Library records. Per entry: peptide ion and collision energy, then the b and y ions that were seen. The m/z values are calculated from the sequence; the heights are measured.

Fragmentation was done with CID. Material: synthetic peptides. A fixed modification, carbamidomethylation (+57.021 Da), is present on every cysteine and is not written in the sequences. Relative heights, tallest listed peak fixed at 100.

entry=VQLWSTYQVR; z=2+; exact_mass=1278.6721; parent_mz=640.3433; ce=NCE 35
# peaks
175.119, 1 y_1
228.134, 28 b_2
274.187, 4 y_2
341.218, 23 b_3
377.198, 1 y_6++
402.246, 7 y_3
470.238, 2 y_7++
526.780, 8 y_8++
527.298, 24 b_4
565.309, 22 y_4
590.809, 12 y_9++
614.330, 12 b_5
666.357, 29 y_5
715.377, 8 b_6
753.389, 64 y_6
878.441, 4 b_7
939.468, 71 y_7
1006.499, 5 b_8
1052.552, 100 y_8
1105.568, 6 b_9
1180.611, 1 y_9

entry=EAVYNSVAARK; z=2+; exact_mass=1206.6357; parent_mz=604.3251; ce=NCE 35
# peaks
201.087, 17 b_2
300.155, 24 b_3
303.214, 10 y_2
373.219, 9 y_7++
374.251, 18 y_3
445.288, 71 y_4
454.751, 85 y_8++
463.219, 4 b_4
504.285, 95 y_9++
531.272, 7 b_10++
539.804, 59 y_10++
544.357, 33 y_5
577.262, 12 b_5
631.389, 72 y_6
664.294, 2 b_6
745.432, 92 y_7
763.362, 2 b_7
834.399, 5 b_8
905.436, 1 b_9
908.495, 100 y_8
1007.563, 11 y_9
1061.537, 25 b_10
1078.600, 9 y_10

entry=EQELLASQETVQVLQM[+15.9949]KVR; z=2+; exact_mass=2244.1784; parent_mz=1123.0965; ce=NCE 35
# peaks
387.151, 3 b_3
402.282, 10 y_3
500.235, 2 b_4
549.318, 9 y_4
613.319, 37 b_5
677.376, 29 y_5
684.356, 19 b_6
771.388, 8 b_7
781.422, 11 y_13++
790.460, 49 y_6
816.941, 32 y_14++
873.483, 24 y_15++
889.529, 41 y_7
899.447, 8 b_8
930.025, 34 y_16++
986.506, 2 b_17++
994.546, 29 y_17++
1017.587, 100 y_8
1028.490, 21 b_9
1058.575, 30 y_18++
1116.656, 4 y_9
1129.537, 1 b_10
1217.703, 50 y_10
1228.606, 10 b_11
1346.746, 45 y_11
1356.664, 6 b_12
1455.733, 7 b_13
1474.805, 31 y_12
1561.837, 88 y_13
1568.817, 27 b_14
1632.874, 43 y_14
1696.875, 6 b_15
1745.958, 13 y_15
1843.911, 3 b_16
1859.042, 1 y_16
1972.006, 4 b_17
1988.084, 1 y_17

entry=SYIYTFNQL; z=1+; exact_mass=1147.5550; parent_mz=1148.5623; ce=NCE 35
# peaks
364.187, 2 b_3
374.203, 5 y_3
521.272, 11 y_4
527.250, 4 b_4
622.320, 34 y_5
628.298, 8 b_5
775.366, 26 b_6
785.383, 40 y_6
889.409, 20 b_7
898.467, 22 y_7
1017.468, 100 b_8
1061.530, 1 y_8

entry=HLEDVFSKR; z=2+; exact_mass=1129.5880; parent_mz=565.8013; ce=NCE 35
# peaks
175.119, 5 y_1
248.114, 1 b_4++
251.150, 44 b_2
269.161, 1 y_4++
303.214, 1 y_2
371.182, 1 b_6++
376.208, 1 y_6++
380.193, 4 b_3
390.246, 4 y_3
414.698, 1 b_7++
440.730, 1 y_7++
495.220, 17 b_4
497.272, 16 y_8++
537.314, 11 y_4
594.288, 7 b_5
636.383, 26 y_5
741.357, 5 b_6
751.410, 23 y_6
828.389, 3 b_7
880.452, 100 y_7
956.484, 10 b_8
993.536, 24 y_8

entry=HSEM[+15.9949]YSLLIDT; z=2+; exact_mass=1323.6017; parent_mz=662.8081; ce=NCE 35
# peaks
225.098, 1 b_2
235.092, 9 y_2
348.177, 6 y_3
354.141, 1 b_3
376.139, 1 b_6++
432.681, 5 b_7++
461.261, 7 y_4
489.223, 52 b_8++
501.176, 2 b_4
545.766, 100 b_9++
574.345, 3 y_5
603.279, 14 b_10++
751.272, 5 b_6
824.440, 1 y_7
864.356, 24 b_7
971.475, 1 y_8
977.440, 44 b_8
1090.524, 34 b_9
1100.518, 1 y_9
1187.550, 1 y_10
1205.551, 2 b_10

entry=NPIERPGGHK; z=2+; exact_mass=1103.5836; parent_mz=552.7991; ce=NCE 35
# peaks
212.103, 8 b_2
248.137, 2 y_5++
284.172, 4 y_2
325.187, 19 b_3
326.188, 11 y_6++
341.193, 3 y_3
354.195, 1 b_6++
390.709, 4 y_7++
398.215, 2 y_4
411.217, 2 b_8++
447.251, 31 y_8++
454.230, 15 b_4
479.746, 31 b_9++
495.778, 100 y_9++
610.331, 34 b_5
651.369, 35 y_6
707.383, 7 b_6
764.405, 6 b_7
780.411, 59 y_7
821.426, 16 b_8
893.495, 29 y_8
958.485, 37 b_9
990.548, 3 y_9

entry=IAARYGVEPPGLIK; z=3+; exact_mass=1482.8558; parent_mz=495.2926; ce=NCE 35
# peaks
147.113, 1 y_1
185.128, 13 b_2
187.144, 1 y_3++
206.637, 1 b_4++
256.166, 1 b_3
260.197, 4 y_2
264.181, 3 y_5++
288.169, 1 b_5++
312.708, 42 y_6++
316.679, 1 b_6++
366.214, 11 b_7++
373.281, 1 y_3
377.229, 2 y_7++
412.267, 2 b_4
426.763, 1 y_8++
430.735, 68 b_8++
455.274, 1 y_9++
479.261, 8 b_9++
527.355, 12 y_5
536.805, 1 y_10++
556.298, 1 b_11++
575.330, 1 b_5
612.840, 2 b_12++
614.856, 3 y_11++
624.408, 80 y_6
632.352, 3 b_6
650.375, 85 y_12++
669.382, 3 b_13++
685.893, 100 y_13++
731.420, 16 b_7
753.451, 15 y_7
852.519, 1 y_8
860.462, 17 b_8
909.540, 1 y_9
957.515, 1 b_9
1072.604, 1 y_10
1111.589, 1 b_11
1224.674, 1 b_12

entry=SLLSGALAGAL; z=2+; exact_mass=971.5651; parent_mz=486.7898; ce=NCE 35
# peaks
201.123, 13 b_2
203.139, 13 y_2
260.160, 16 y_3
314.207, 18 b_3
331.198, 48 y_4
401.239, 12 b_4
444.282, 95 y_5
458.261, 57 b_5
515.319, 6 y_6
529.298, 100 b_6
572.340, 15 y_7
642.382, 35 b_7
659.372, 29 y_8
713.419, 30 b_8
770.441, 10 b_9
772.456, 6 y_9
841.478, 55 b_10

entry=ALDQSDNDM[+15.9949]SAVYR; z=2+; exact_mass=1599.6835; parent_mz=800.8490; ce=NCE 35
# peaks
300.155, 7 b_3
338.182, 100 y_2
428.214, 15 b_4
429.195, 2 y_7++
437.251, 62 y_3
486.216, 1 y_8++
508.288, 26 y_4
515.246, 11 b_5
543.730, 1 y_9++
587.246, 4 y_10++
595.320, 42 y_5
630.273, 15 b_6
651.275, 33 y_11++
708.788, 84 y_12++
742.355, 28 y_6
744.316, 12 b_7
765.330, 8 y_13++
857.382, 32 y_7
859.343, 15 b_8
971.425, 46 y_8
1006.378, 12 b_9
1086.452, 57 y_9
1093.410, 6 b_10
1164.447, 23 b_11
1173.484, 100 y_10
1263.516, 56 b_12
1301.543, 6 y_11
1416.570, 11 y_12
1426.579, 16 b_13

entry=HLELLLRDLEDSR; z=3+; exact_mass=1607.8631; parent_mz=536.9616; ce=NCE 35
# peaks
175.119, 1 y_1
189.093, 1 y_3++
247.142, 1 b_4++
251.150, 10 b_2
262.151, 37 y_2
303.684, 1 b_5++
310.156, 1 y_5++
360.226, 1 b_6++
367.669, 1 y_6++
377.178, 1 y_3
380.193, 1 b_3
438.277, 2 b_7++
445.720, 1 y_7++
493.277, 2 b_4
495.790, 2 b_8++
502.262, 1 y_8++
506.221, 1 y_4
552.332, 3 b_9++
558.804, 1 y_9++
606.361, 2 b_5
615.346, 7 y_10++
616.854, 3 b_10++
619.305, 2 y_5
674.367, 100 b_11++
679.867, 39 y_11++
717.883, 1 b_12++
719.445, 1 b_6
734.332, 1 y_6
736.409, 27 y_12++
875.546, 1 b_7
890.433, 1 y_7
990.573, 1 b_8
1103.657, 1 b_9
1347.727, 1 b_11

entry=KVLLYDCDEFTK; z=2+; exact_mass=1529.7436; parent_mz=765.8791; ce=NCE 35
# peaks
228.171, 2 b_2
248.160, 3 y_2
341.255, 8 b_3
395.229, 8 y_3
400.168, 1 y_6++
454.339, 19 b_4
504.247, 3 b_8++
524.271, 22 y_4
539.213, 2 y_8++
568.768, 1 b_9++
595.755, 2 y_9++
617.402, 21 b_5
639.298, 4 y_5
642.302, 1 b_10++
652.297, 4 y_10++
692.826, 3 b_11++
701.832, 5 y_11++
732.429, 32 b_6
799.329, 45 y_6
892.460, 2 b_7
914.356, 52 y_7
1007.487, 28 b_8
1077.419, 100 y_8
1136.529, 14 b_9
1190.503, 50 y_9
1283.598, 12 b_10
1303.588, 69 y_10
1384.645, 10 b_11
1402.656, 27 y_11

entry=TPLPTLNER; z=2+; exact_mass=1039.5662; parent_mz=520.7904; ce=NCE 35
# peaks
175.119, 1 y_1
199.108, 6 b_2
266.148, 1 y_4++
304.162, 1 y_2
312.192, 30 b_3
316.672, 1 y_5++
365.198, 16 y_6++
409.245, 1 b_4
418.204, 3 y_3
421.740, 35 y_7++
470.267, 9 y_8++
510.292, 1 b_5
531.289, 2 y_4
623.376, 1 b_6
632.336, 6 y_5
729.389, 100 y_6
737.419, 1 b_7
842.473, 14 y_7
866.462, 2 b_8
939.526, 1 y_8